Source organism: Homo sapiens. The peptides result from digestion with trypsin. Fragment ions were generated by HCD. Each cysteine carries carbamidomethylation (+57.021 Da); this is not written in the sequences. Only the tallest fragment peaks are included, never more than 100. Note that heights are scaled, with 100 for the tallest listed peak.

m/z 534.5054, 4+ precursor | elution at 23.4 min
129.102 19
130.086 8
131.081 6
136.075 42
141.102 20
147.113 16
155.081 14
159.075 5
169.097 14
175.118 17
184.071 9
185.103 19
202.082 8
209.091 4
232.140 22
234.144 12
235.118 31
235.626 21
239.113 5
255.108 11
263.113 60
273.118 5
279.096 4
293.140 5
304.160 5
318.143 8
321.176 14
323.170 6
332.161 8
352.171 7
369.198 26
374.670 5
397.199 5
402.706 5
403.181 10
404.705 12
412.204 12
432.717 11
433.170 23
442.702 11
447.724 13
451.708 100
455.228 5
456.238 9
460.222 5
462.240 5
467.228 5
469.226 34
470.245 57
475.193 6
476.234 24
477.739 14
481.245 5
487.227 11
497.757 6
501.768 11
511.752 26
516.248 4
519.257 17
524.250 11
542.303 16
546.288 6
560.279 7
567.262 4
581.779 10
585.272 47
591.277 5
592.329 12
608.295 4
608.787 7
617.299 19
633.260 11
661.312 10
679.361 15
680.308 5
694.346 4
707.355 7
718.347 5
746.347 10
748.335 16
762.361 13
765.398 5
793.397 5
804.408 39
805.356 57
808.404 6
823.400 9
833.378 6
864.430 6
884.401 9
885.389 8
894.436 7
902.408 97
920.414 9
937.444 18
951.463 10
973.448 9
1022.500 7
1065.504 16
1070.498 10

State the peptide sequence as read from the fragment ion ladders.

Precursor m/z 534.5054, charge 4+, neutral mass 2133.992 Da.

The y ions, taken from the C-terminus, build up from water plus a proton (19.018):
y1 175.118: +156.100 = R
y2 232.140: +57.022 = G
y3 369.198: +137.058 = H
y4 470.245: +101.047 = T
y5 585.272: +115.027 = D
y6 748.335: +163.063 = Y
y7 805.356: +57.021 = G
y8 902.408: +97.052 = P
y9 973.448: +71.040 = A
y10 1070.498: +97.050 = P
Taking the last y ion from MH+ leaves 1064.50 = an unassigned stretch

From a start of one proton (1.007), the b ions read from the N-terminal end:
b2 202.082: +201.075 = possibly N + S
b3 273.118: +71.036 = A
b5 542.303: +269.185 = possibly L/I + R
b6 679.361: +137.058 = H
b7 808.404: +129.043 = E
b8 937.444: +129.040 = E
b9 1065.504: +128.060 = Q

What the steps support is [201.075]A[269.185]HEEQPAPGYDTHGR; they leave the rest open.

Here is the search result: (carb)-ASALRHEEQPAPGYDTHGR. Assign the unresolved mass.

201.075 = (carb)-AS (calculated 201.075)
269.185 = LR (calculated 269.185)
Total: 2133.994 Da calculated, 2133.992 Da from the precursor.

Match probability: 0.99
Matched peaks: 175.118 = y1+, 232.140 = y2+, 369.198 = y3+, 185.103 = y3++, 470.245 = y4+, 235.626 = y4++, 585.272 = y5+, 293.140 = y5++, 748.335 = y6+, 374.670 = y6++, 805.356 = y7+, 403.181 = y7++, 902.408 = y8+, 451.708 = y8++, 973.448 = y9+, 487.227 = y9++, 1070.498 = y10+, 202.082 = b2+, 273.118 = b3+, 542.303 = b5+, 679.361 = b6+, 808.404 = b7+, 404.705 = b7++, 937.444 = b8+, 469.226 = b8++, 1065.504 = b9+, 581.779 = b10++, 617.299 = b11++, 833.378 = b15++, 352.171 = y3-NH3+, 567.262 = y5-H2O+, 884.401 = y8-H2O+, 885.389 = y8-NH3+, 442.702 = y8-H2O++, 184.071 = b2-H2O+, 255.108 = b3-H2O+, 920.414 = b8-NH3+, 460.222 = b8-H2O++, 524.250 = b9-H2O++, 608.295 = b11-H2O++, 608.787 = b11-NH3++, 131.081 = int. SA-CO, 141.102 = int. PA-CO, 155.081 = int. PG, 159.075 = int. SA, 169.097 = int. PA, 239.113 = int. TH, 279.096 = int. YD, 318.143 = int. PGY, 323.170 = int. PAPG, 433.170 = int. PGYD, 136.075 = Y immonium